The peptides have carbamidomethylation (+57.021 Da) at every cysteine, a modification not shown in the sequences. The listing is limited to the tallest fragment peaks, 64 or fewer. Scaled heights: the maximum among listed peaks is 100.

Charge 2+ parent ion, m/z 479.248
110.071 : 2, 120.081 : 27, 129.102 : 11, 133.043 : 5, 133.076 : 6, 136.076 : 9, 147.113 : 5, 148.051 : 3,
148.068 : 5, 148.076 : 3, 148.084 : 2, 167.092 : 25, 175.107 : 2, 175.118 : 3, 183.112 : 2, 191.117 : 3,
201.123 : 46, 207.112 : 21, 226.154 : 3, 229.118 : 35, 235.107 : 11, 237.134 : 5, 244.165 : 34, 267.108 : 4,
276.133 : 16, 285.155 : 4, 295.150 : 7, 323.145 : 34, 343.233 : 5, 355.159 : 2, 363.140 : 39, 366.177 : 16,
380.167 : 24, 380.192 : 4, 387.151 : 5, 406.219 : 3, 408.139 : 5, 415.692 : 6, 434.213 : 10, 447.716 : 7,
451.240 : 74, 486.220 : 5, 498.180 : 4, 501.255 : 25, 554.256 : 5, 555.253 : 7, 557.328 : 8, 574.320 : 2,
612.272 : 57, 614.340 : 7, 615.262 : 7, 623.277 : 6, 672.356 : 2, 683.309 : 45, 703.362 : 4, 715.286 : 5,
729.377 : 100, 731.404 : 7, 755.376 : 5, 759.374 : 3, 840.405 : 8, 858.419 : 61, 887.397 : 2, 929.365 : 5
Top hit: VEGDVDVPK
Probability: 0.99
PTMs: none
Formula: C41H68N10O16
Monoisotopic mass: 956.4815 Da
Source protein: Gasdermin-A (Gsdma, Q9EST1)
Residues: 89-97
Species: Mus musculus
Precursor neutral mass: 956.481 Da
Labelled peaks: y1-H2O = 129.102; y1 = 147.113; a2 = 201.123; y2-H2O = 226.154; b2 = 229.118; y2 = 244.165; y3 = 343.233; GDVD internal = 387.151; y5 = 557.328; b6 = 615.262; y6 = 672.356; y7 = 729.377; y8-H2O = 840.405; y8 = 858.419

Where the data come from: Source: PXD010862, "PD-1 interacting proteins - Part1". Origin (species): Mus musculus. Short-term expanded CD4+ T cells were lysed in n-dodecyl-β-maltoside buffer. Affinity purification was on Strep-Tactin beads with D-biotin elution, then tryptic digestion. Analysis was on an Orbitrap Fusion Lumos using DDA HCD for the spectral library and SWATH-MS for quantification. Experimental condition: material: CD4+ effector T cells; extract: Strep-Tactin affinity purification of PD-1 complexes. The protease here was trypsin. The experiment used Orbitrap Fusion Lumos as its mass spectrometer. Where isotope peaks gave a fragment's charge, it was converted to its singly charged m/z.